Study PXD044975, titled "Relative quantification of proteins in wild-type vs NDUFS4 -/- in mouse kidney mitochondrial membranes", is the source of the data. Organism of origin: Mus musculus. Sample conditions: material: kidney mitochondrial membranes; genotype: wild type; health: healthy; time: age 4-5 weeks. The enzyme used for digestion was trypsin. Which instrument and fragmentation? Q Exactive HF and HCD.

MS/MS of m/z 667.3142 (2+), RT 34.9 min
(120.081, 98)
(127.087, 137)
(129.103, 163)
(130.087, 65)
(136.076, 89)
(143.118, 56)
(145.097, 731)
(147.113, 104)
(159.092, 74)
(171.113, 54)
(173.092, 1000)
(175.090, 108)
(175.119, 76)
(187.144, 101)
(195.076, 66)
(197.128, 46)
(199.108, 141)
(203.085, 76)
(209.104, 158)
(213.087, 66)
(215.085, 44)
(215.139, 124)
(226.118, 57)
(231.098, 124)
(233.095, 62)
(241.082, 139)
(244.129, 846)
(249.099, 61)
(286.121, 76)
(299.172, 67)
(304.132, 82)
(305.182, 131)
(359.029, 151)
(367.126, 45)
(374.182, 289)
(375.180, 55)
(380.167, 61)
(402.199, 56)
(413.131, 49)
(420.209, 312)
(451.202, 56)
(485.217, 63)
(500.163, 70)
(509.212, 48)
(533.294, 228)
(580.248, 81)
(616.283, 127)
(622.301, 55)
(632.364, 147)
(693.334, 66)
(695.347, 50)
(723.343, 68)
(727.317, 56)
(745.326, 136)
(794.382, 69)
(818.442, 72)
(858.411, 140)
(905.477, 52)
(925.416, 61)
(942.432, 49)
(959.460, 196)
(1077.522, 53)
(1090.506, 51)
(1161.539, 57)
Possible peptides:
1. TAAMTLENQHAF (99%)
PTMs: none
Chemical formula: C57H88N16O19S
Calculated monoisotopic mass: 1332.6132 Da
Error: +0.5 ppm
Explained intensity: 60%
Protein: Meprin A subunit beta (Mep1b, Q61847)
Residues: 693-704
Protein's organism: Mus musculus
Peptide ends: one end was not made by the enzyme
Fragment assignments: F immonium (120.08), a2 (145.10), b2 (173.09), int AM-CO (175.09), int TL-CO (187.14), int TL-H2O (197.13), int AM (203.09), int HA (209.10), int MT-H2O (215.09), int TL (215.14), b3-H2O (226.12), int MT (233.10), b3 (244.13), int AMT-H2O (286.12), int AMT (304.13), y3 (374.18), int NQH (380.17), int NQHA (451.20), y4-NH3 (485.22), int ENQH (509.21), y5 (616.28), y6-H2O (727.32), y6 (745.33), y7 (858.41), b9-H2O (942.43), y8 (959.46), y9 (1090.51), y10 (1161.54)